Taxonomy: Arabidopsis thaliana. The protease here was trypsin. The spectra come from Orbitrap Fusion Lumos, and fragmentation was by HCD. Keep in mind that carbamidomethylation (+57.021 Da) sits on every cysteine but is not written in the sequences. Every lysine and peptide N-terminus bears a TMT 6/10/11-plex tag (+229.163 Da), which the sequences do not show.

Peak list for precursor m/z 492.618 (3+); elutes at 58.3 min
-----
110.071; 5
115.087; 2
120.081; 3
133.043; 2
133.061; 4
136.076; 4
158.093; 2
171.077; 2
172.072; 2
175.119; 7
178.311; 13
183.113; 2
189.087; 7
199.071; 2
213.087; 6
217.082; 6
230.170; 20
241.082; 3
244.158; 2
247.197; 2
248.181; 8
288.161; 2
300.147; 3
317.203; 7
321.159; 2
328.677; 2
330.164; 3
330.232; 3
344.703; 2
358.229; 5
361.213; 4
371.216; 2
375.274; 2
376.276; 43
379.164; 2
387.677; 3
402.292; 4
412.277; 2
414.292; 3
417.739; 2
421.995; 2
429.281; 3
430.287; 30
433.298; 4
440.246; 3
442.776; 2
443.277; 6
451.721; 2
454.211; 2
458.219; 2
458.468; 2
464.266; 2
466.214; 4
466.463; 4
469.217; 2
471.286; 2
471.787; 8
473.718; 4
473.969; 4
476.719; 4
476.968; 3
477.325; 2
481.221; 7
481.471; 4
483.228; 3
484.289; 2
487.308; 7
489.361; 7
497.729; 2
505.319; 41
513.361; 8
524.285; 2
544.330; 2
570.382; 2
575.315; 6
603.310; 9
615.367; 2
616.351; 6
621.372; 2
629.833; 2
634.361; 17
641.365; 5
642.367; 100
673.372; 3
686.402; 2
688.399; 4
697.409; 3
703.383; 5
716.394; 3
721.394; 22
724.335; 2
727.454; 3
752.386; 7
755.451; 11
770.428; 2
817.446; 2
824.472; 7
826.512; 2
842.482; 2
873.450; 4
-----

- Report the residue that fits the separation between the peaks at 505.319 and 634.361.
  The spacing comes out at 129.042. That corresponds to glutamate (E), residue mass 129.043.

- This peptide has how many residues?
  The peptide has 9 residues.

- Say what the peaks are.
  SE-CO internal (189.087), SE-H2O internal (199.071), PD internal (213.087), SE internal (217.082), cleaved tag (230.170), y2-H2O^2 (244.158), b1 (317.203), ISE internal (330.164), y1 (376.276), a2 (402.292), b2-H2O (412.277), y5^2 (417.739), b2 (430.287), y2-H2O (487.308), y2 (505.319), y3-H2O (616.351), y3 (634.361), b4 (642.367), y4-H2O (703.383), y4 (721.394), a5 (727.454), b5 (755.451), y5-NH3 (817.446), b6-H2O (824.472), b6 (842.482)

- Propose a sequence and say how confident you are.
  SLPDISEEK [99%]

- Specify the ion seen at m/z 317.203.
  That's b1 at m/z 317.203, in other words the first residue (S), charge 1+.